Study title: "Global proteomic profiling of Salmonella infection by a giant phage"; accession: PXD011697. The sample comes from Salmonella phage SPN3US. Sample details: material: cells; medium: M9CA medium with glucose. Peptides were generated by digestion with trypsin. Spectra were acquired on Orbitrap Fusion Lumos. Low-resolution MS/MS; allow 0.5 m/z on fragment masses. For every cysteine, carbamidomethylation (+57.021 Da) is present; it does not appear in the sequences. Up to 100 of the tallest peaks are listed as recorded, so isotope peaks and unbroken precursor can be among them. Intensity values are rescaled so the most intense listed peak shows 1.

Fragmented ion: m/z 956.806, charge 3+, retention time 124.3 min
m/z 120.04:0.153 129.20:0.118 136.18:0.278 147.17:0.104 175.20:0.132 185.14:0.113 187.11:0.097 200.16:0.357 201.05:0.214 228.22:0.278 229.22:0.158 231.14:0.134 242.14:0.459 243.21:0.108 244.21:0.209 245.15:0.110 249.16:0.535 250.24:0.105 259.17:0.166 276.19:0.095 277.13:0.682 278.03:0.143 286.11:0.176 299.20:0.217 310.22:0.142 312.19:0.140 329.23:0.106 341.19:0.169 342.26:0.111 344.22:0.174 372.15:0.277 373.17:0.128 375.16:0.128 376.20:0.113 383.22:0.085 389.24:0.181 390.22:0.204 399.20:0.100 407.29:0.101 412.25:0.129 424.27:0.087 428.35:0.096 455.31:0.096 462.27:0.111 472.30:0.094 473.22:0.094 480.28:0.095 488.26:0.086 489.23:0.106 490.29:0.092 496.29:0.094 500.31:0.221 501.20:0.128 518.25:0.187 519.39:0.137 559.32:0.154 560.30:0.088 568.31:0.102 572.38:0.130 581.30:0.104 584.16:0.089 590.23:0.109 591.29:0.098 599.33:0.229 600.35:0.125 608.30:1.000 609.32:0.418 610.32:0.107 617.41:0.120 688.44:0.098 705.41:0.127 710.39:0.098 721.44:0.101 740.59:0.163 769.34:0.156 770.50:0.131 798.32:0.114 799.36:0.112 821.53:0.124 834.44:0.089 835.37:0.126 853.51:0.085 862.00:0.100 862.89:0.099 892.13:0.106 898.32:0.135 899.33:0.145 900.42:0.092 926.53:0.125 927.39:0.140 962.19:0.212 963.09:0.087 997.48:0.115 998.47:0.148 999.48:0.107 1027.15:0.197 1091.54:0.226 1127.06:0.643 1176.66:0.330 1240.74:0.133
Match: EFIQVAEEAEQDFRDLLNIPSNYK
Assignment confidence: 0.99
Modifications: none | Molecular formula: C128H194N32O43 | Order not shown by the fragments: E1-F2, Q11-D12, F13-R14, D15-L17, P20-S21
Fragment annotation: Imm-F at 120.04, Imm-Y at 136.18, y1 at 147.17, a2 at 249.16, b2 at 277.13, y2 at 310.22, b3-H2O at 372.15, b3 at 390.22, y3 at 424.27, b4 at 518.25, b5-H2O at 599.33, y5 at 608.30, y5 M+1 at 609.32, b5 at 617.41, b6 at 688.44, y6 at 721.44, y12++ at 740.59, y7 at 835.37, y14++ at 862.00, y15++ at 926.53, y16++ at 962.19, y10 at 1176.66